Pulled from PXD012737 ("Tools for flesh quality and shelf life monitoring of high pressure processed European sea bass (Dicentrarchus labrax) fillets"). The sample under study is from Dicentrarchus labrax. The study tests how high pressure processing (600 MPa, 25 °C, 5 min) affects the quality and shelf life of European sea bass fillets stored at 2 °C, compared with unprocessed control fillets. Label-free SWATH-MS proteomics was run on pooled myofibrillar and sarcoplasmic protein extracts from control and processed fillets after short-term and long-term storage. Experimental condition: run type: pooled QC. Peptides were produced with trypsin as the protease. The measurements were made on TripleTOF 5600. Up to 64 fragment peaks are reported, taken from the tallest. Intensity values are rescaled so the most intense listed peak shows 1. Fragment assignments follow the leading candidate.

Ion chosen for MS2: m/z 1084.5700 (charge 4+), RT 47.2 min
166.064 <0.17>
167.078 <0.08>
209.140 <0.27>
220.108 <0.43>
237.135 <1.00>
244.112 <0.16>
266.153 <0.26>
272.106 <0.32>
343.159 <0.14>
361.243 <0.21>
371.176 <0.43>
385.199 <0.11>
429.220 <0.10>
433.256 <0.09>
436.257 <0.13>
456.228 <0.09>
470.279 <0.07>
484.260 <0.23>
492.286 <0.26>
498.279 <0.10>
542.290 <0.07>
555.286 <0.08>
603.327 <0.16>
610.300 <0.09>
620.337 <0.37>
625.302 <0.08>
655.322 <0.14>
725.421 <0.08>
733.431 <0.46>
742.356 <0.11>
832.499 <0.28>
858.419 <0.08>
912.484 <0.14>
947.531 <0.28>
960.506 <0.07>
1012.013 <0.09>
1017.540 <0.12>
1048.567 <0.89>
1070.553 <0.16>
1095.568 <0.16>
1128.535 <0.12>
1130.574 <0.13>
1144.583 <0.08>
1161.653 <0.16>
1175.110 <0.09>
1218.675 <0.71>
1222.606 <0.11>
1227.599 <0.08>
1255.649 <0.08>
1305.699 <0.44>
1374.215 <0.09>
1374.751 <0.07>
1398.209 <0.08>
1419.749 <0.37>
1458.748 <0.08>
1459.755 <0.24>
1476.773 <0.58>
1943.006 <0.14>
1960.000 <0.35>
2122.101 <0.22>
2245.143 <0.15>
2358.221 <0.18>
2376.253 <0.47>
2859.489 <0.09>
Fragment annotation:
  361.243 y3+
  492.286 y4+
  620.337 y5+
  733.431 y6+
  832.499 y7+
  947.531 y8+
  1048.567 y9+
  1161.653 y10+
  1218.675 y11+
  1305.699 y12+
  1419.749 y13+
  1476.773 y14+
  1960.000 y18+
  237.135 b2+
  433.256 b4+
  1458.748 b14+
  1095.568 b20++
  2376.253 b22+
  2859.489 b26+
  1459.755 y14-NH3+
  1943.006 y18-NH3+
  603.327 b6-H2O+
  1130.574 b21-NH3++
  2358.221 b22-H2O+
  209.140 a2+
  244.112 internal PC[Propionamide]-CO
  272.106 internal PC[Propionamide]
  371.176 internal VPC[Propionamide]
  484.260 internal PC[Propionamide]VL
  655.322 internal PC[Propionamide]VLGN
Peptide: VHPVSTLVQGM[Oxidation]HGVKDEVFLSVPC[Propionamide]VLGNSGLTDVIQMTLK
Chance of being right: 90%
Chemical formula: C191H316N50O58S3
Monoisotopic mass: 4334.2477 Da
Error: +0.7 ppm
Share of listed intensity explained: 70%
Bonds covered: 17 of 39
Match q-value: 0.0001
Protein: L-lactate dehydrogenase (ldha, A0A8C4EFY2)
Position in protein: 278-317
Residues the ladder does not order: V1-H2, P3-V4, S5-V14, K15-L20, S21-V22, P23-L26, T38-K40